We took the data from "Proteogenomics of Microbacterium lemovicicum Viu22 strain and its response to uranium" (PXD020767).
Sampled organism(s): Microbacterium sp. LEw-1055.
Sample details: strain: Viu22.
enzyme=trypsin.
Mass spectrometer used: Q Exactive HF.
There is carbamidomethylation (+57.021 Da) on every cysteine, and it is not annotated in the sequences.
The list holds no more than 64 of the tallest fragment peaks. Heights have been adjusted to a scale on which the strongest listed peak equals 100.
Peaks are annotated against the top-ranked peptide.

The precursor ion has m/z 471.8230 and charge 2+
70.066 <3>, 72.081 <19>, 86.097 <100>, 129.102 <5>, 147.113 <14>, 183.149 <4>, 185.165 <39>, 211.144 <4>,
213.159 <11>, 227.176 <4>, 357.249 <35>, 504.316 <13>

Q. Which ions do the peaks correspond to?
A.
y1 +K: 147.113
y3 +PL: 357.249
y4 +F: 504.316
b2 +IV: 213.159
y1-H2O: 129.102
a2: 185.165
int(PL-CO): 183.149
int(PL): 211.144
int(LI): 227.176
Imm-P: 70.066
Imm-V: 72.081
Imm-L/I: 86.097

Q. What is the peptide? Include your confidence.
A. IVLIFPLK 0.99